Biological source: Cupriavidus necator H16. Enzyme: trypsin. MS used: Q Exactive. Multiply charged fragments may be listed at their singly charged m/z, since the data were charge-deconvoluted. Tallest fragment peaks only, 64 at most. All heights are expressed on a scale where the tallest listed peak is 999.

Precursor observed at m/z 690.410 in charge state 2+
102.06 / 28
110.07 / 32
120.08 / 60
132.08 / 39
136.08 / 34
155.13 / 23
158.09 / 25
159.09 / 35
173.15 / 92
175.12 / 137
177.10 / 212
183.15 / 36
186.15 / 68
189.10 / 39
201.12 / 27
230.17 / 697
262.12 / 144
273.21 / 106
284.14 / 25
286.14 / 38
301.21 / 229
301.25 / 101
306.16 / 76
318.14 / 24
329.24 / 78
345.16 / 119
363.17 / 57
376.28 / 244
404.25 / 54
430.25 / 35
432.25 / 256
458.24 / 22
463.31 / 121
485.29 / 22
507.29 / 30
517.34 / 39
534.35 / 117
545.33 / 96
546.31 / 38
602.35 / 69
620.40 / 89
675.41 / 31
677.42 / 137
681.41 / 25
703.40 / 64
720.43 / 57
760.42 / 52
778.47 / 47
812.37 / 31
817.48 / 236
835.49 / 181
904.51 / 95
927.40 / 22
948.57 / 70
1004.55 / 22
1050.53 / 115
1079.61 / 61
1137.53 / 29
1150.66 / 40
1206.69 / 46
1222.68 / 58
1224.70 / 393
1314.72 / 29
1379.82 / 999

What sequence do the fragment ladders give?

The precursor has m/z 690.410 and charge 2+, which gives a neutral mass of 1378.805 Da.

With water plus a proton (19.018) as the starting point, the y ladder from the C-terminus reads:
y1 376.28: +357.26 = K(+229.16)
y3 620.40: +244.12 = a gap that fits F + P, or L/I + M (order open)
y4 677.42: +57.02 = G
y5 778.47: +101.05 = T
y6 835.49: +57.02 = G
y7 948.57: +113.08 = L/I
y8 1079.61: +131.04 = M
Subtract the last y ion from the whole peptide (MH+): 300.20 = A with the terminal +229.16

b fragments, read from the N-terminus, starting with one proton (1.007):
b1 301.21: +300.20 = A with the terminal +229.16
b2 432.25: +131.04 = M
b3 545.33: +113.08 = L/I
b4 602.35: +57.02 = G
b5 703.40: +101.05 = T
b6 760.42: +57.02 = G
b8 1004.55: +244.13 = a gap that fits F + P, or L/I + M (order open)
The gap from the last b ion to the whole peptide (MH+, less water) is 357.25, which corresponds to K(+229.16)

Combined: [TMT6plex]-AMLGTG[244.13]K[TMT6plex]. These steps give only the mass of each gap. Leu and Ile weigh the same, so both are written L.

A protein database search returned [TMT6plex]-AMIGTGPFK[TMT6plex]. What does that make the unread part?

244.13: PF, 244.121 by calculation
Its calculated mass is 1378.805 Da, and the precursor gives 1378.805.

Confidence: 0.99
Identified fragments:
| m/z | ion |
|---|---|
| 376.28 | y1 |
| 620.40 | y3 |
| 677.42 | y4 |
| 778.47 | y5 |
| 835.49 | y6 |
| 948.57 | y7 |
| 1079.61 | y8 |
| 301.21 | b1 |
| 432.25 | b2 |
| 545.33 | b3 |
| 602.35 | b4 |
| 703.40 | b5 |
| 760.42 | b6 |
| 1004.55 | b8 |
| 817.48 | y6-18 |
| 273.21 | a1 |
| 404.25 | a2 |
| 517.34 | a3 |
| 675.41 | a5 |
| 1379.82 | parent |
| 120.08 | F immonium |
| 230.17 | tag ion |